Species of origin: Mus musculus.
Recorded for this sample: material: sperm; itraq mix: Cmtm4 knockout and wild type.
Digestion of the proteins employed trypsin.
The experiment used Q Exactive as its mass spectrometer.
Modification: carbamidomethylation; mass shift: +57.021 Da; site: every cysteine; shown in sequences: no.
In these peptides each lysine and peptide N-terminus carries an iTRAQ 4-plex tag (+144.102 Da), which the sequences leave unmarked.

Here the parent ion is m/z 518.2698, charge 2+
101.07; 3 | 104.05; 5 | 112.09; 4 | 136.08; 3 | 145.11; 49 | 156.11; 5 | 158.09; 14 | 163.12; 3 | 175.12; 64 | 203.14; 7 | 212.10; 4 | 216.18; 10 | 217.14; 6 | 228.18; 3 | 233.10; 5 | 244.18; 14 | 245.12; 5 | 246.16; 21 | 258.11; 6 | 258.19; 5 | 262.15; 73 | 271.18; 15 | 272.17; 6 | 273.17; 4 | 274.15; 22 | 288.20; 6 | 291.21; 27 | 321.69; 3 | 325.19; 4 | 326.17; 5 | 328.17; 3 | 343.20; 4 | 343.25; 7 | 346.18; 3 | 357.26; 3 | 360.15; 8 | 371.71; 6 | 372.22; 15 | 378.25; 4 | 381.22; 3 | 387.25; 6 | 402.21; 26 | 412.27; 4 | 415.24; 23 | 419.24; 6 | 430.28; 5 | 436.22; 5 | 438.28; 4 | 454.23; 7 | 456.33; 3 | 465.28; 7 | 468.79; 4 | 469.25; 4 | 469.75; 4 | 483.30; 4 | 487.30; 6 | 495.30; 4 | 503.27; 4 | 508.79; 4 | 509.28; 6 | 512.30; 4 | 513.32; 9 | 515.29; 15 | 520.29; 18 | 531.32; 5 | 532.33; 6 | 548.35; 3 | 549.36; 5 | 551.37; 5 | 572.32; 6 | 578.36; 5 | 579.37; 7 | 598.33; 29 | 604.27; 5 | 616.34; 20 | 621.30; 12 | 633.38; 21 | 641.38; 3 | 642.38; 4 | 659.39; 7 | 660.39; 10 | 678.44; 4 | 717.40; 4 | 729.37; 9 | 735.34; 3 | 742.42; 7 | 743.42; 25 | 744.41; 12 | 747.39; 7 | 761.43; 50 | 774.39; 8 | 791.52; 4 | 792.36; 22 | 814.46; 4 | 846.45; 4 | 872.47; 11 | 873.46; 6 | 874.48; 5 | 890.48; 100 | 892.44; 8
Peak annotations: y1 175.12 | y2 262.15 | y5 621.30 | y6 735.34 | y7 792.36 | b1 244.18 | b3 415.24 | b4 512.30 | b6 774.39 | y1-NH3 158.09 | y2-NH3 245.12 | y3-NH3 360.15 | y5-NH3 604.27 | a1 216.18 | a3 387.25 | imm R-NH3 112.09 | cleaved tag 145.11
Rank 1: VGNPFDSR - 99%
Precursor error: -1.6 ppm
Bond coverage: 6 of 7
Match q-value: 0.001
Protein's organism: Mus musculus
Order not shown by the fragments: F5-D6